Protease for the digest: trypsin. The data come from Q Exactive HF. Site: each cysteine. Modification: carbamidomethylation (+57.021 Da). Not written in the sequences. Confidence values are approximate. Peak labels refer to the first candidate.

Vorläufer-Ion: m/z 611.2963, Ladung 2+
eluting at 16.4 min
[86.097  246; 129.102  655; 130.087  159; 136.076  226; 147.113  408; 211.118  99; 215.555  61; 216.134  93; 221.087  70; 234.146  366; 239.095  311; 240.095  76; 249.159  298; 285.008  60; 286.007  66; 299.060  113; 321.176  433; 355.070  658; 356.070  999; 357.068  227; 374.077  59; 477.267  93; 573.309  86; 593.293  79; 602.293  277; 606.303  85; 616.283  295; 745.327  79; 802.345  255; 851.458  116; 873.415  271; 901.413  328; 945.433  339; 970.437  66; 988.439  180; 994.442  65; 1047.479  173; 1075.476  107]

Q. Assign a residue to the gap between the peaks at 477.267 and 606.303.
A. A gap of 129.036 fits glutamate (E), residue mass 129.043.

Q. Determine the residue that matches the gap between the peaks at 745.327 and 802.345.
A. The gap amounts to 57.018; the matching residue is glycine (G) at residue mass 57.021.

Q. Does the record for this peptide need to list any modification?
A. No, there is none to report.

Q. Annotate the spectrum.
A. 147.113 (y1); 234.146 (y2); 321.176 (y3); 477.267 (y5); 606.303 (y6); 994.442 (y9); 616.283 (b5); 745.327 (b6); 802.345 (b7); 901.413 (b8); 988.439 (b9); 1075.476 (b10); 129.102 (y1-18); 130.087 (y1-17); 216.134 (y2-18); 211.118 (b2-17); 970.437 (b9-18); 873.415 (a8); 1047.479 (a10); 602.293 (prec-18(2+))

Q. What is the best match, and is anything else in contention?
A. {"ARSWDEGVSSK": "99%"}

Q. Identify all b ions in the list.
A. b5, b6, b7, b8, b9 and b10.

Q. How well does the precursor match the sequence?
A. Expected m/z 611.2966; deviation -0.4 ppm.